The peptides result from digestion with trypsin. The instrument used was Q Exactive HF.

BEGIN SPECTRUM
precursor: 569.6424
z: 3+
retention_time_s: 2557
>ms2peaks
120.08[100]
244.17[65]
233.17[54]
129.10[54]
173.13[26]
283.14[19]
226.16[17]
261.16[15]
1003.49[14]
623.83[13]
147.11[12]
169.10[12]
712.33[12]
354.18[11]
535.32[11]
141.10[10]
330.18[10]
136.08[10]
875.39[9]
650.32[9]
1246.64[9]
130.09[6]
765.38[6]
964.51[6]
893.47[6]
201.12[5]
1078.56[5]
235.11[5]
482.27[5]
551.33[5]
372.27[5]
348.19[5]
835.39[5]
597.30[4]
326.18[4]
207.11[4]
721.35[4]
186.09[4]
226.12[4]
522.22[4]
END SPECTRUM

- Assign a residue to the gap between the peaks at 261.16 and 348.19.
  The interval measures 87.03 and matches serine (S), residue mass 87.03.

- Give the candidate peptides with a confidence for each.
  LFSLPANAKDDYKPK (very high, 99%)

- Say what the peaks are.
  147.11  y1
244.17  y2
535.32  y4
765.38  y6
893.47  y7
964.51  y8
1078.56  y9
1246.64  y11
623.83  y11 2+
261.16  b2
348.19  b3
129.10  y1-H2O
130.09  y1-NH3
226.16  y2-H2O
330.18  b3-H2O
233.17  a2
141.10  internal PA-CO
169.10  internal PA
173.13  internal SL-CO
186.09  internal AN
201.12  internal SL
207.11  internal FS-CO
235.11  internal FS
283.14  internal PAN
354.18  internal PANA
482.27  internal PANAK
522.22  internal KDDY
597.30  internal PANAKD
120.08  F immonium
136.08  Y immonium

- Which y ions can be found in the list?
  y1, y2, y4, y6, y7, y8, y9 and y11.

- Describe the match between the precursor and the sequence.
  With a calculated m/z of 569.6419, the error comes to +0.8 ppm.

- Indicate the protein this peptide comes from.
  Dipeptidyl-peptidase 5 (AFUA_2G09030, P0C959, Aspergillus fumigatus), residues 365 to 379; it is shared, with other genes numbering 3.